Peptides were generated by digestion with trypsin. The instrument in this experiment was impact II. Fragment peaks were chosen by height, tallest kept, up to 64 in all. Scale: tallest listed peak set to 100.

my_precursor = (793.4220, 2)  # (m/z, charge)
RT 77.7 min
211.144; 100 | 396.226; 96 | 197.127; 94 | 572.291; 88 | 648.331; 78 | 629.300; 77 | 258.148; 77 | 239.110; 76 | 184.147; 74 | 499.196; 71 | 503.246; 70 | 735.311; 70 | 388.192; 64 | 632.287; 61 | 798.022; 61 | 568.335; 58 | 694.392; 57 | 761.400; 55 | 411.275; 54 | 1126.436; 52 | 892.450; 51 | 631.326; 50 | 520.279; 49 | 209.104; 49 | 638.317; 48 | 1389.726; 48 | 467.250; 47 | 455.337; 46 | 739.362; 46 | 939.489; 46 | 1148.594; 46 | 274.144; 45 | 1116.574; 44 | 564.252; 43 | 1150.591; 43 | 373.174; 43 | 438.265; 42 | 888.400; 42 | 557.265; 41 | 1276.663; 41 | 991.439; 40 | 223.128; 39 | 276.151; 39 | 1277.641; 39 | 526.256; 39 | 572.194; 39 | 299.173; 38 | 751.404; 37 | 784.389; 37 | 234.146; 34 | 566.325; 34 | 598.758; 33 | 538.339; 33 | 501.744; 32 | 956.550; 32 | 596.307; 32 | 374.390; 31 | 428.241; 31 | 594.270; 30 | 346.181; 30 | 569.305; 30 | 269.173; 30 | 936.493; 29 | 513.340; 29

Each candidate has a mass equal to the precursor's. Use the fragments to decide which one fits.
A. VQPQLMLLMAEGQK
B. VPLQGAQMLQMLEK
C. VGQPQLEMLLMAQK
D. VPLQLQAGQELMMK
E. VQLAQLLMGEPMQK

The answer is B. Tally of matched b and y ions: 2 for A, 11 for B, 0 for C, 5 for D and 0 for E.

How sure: 0.99
Peak assignments: 197.127 -> b2, 258.148 -> y2-H2O, 276.151 -> y2, 438.265 -> b4, 503.246 -> y4-NH3, 520.279 -> y4, 566.325 -> b6, 648.331 -> y5, 694.392 -> b7, 892.450 -> y7, 1148.594 -> y10, 1276.663 -> y11, 1389.726 -> y12